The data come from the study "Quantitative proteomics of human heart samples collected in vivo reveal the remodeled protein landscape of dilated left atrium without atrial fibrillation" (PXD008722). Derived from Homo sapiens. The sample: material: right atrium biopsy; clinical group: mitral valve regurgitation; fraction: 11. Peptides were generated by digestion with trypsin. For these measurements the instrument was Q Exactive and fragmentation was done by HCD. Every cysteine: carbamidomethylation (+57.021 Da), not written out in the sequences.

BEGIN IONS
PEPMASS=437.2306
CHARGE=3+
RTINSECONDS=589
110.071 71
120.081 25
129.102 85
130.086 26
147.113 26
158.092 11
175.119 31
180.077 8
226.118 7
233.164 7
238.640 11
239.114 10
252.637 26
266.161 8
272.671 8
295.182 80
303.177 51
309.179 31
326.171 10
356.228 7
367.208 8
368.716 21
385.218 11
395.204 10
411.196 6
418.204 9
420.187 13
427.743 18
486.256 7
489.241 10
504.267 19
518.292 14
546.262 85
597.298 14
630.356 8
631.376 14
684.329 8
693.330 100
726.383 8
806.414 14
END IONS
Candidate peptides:
1) HKTHIFGADGAR, probability 99%
Modifications: none
Elemental formula: C57H88N20O16
Theoretical neutral mass: 1308.6687 Da
Precursor mass error: +1.0 ppm
Explained intensity: 55%
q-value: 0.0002
From protein: Iron-sulfur cluster transfer protein NUBPL (NUBPL, Q8TB37)
Residues: 249-260
Organism: Homo sapiens
Measured neutral mass: 1308.670 Da
Explained peaks:
m/z 175.119: y1
m/z 303.177: y3
m/z 418.204: y4
m/z 489.241: y5
m/z 546.262: y6
m/z 693.330: y7
m/z 806.414: y8
m/z 266.161: b2
m/z 367.208: b3
m/z 504.267: b4
m/z 252.637: b4(2+)
m/z 309.179: b5(2+)
m/z 158.092: y1-NH3
m/z 486.256: b4-H2O
m/z 239.114: int. TH
m/z 110.071: immonium H
m/z 120.081: immonium F